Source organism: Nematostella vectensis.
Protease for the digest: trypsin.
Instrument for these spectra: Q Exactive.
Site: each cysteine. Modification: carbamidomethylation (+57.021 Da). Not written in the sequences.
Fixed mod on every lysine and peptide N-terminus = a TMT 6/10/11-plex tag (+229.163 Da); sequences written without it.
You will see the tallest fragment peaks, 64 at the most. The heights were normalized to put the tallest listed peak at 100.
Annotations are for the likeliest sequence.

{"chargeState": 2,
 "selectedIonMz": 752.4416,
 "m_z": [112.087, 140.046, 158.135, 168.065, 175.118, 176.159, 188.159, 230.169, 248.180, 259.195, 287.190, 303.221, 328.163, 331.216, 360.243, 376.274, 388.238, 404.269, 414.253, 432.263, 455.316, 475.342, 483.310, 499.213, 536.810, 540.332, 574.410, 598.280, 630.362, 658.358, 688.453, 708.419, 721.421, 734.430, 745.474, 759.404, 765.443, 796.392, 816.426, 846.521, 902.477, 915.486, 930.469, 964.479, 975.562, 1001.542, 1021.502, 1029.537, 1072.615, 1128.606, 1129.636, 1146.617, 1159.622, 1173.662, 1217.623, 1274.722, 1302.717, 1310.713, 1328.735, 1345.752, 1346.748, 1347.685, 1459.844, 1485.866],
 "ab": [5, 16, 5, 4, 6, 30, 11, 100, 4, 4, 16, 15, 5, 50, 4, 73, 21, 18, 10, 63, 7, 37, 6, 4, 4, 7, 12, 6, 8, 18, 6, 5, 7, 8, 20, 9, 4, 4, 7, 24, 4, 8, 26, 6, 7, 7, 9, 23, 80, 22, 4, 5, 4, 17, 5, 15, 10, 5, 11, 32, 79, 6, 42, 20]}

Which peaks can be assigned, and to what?
| m/z | ion |
|---|---|
| 230.169 | cleaved tag |
| 1072.615 | y8+ |
| 376.274 | y1+ |
| 432.263 | b2+ |
| 331.216 | b1+ |
| 475.342 | y2+ |
| 930.469 | b7+ |
| 846.521 | y6+ |
| 1029.537 | b8+ |
| 1128.606 | b9+ |
| 745.474 | y5+ |
| 404.269 | a2+ |
| 658.358 | b4+ |
| 1173.662 | y9+ |
| 303.221 | a1+ |
| 574.410 | y3+ |
| 414.253 | b2-H2O+ |
| 759.404 | b5+ |
| 630.362 | a4+ |
| 1001.542 | a8+ |
| 975.562 | y7+ |
| 816.426 | b6+ |
| 598.280 | internal PETGNV |
| 688.453 | y4+ |
| 536.810 | y8++ |
| 499.213 | internal PETGN |
| 902.477 | a7+ |

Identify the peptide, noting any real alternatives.
1. TTPETGNVVK (confidence 99%)